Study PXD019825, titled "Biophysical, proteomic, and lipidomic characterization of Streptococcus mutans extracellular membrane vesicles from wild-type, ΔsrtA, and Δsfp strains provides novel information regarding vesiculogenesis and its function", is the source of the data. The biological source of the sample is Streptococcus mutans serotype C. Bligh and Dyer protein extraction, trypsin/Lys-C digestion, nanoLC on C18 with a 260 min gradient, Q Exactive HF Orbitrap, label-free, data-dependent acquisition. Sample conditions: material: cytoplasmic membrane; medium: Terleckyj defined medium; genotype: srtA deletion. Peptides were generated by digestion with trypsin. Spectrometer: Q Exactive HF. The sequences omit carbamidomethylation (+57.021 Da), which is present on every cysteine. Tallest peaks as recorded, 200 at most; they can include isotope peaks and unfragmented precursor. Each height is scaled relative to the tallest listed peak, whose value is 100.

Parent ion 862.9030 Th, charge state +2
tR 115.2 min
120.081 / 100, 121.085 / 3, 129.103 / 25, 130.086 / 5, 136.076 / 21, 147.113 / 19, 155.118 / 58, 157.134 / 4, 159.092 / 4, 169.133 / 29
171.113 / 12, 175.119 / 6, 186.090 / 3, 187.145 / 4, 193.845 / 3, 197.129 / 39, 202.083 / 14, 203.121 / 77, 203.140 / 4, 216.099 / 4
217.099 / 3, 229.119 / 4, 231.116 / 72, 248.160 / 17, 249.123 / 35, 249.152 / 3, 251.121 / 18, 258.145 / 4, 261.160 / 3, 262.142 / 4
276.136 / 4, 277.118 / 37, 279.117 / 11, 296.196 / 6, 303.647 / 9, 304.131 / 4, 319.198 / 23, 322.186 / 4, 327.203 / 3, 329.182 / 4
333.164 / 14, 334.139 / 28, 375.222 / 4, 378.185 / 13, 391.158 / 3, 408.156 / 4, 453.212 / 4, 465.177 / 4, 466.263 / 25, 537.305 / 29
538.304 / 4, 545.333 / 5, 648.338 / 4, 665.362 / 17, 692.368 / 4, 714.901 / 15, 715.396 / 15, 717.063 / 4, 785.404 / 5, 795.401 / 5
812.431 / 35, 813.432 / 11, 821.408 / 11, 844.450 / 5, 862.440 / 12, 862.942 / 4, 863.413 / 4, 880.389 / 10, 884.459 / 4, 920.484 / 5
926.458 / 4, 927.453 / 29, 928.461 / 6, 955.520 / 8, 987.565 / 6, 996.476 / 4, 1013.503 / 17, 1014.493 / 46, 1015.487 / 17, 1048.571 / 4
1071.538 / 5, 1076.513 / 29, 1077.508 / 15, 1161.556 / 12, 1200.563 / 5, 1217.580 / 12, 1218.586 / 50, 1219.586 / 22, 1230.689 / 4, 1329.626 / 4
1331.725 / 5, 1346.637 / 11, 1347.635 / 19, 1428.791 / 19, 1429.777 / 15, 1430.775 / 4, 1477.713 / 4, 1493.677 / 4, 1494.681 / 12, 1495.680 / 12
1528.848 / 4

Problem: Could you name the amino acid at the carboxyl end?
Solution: Lysine, symbol K.

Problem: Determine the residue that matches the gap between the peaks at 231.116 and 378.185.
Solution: A residue mass of 147.068, that of phenylalanine (F), matches the observed gap of 147.069.

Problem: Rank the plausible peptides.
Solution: VMFEGFSN[+0.9840]FQAFATK
How sure: almost certain
Not ruled out: none found

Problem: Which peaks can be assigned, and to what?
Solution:
147.113 y(1)
248.160 y(2)
319.198 y(3)
466.263 y(4)
537.305 y(5)
665.362 y(6)
812.431 y(7)
927.453 y(8)
1014.493 y(9)
1161.556 y(10)
1218.586 y(11)
1347.635 y(12)
1494.681 y(13)
231.116 b(2)
378.185 b(3)
129.103 y(1)-H2O
130.086 y(1)-NH3
648.338 y(6)-NH3
795.401 y(7)-NH3
996.476 y(9)-H2O
1200.563 y(11)-H2O
1329.626 y(12)-H2O
203.121 a(2)
249.123 FE-CO internal
251.121 MF-CO internal
276.136 FQ internal
277.118 FE internal
279.117 MF internal
334.139 FEG internal
408.156 MFE internal
465.177 MFEG internal
120.081 imm. F
121.085 imm. F isotope
538.304 y(5) isotope
813.432 y(7) isotope
928.461 y(8) isotope
1219.586 y(11) isotope
1495.680 y(13) isotope

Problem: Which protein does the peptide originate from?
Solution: Glucosyltransferase-I (gtfB, P08987), residues 829 to 843; the same sequence is also encoded elsewhere (other genes: 1).

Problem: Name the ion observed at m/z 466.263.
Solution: m/z 466.263 corresponds to y(4), i.e. the last 4 residues (FATK), charge 1+.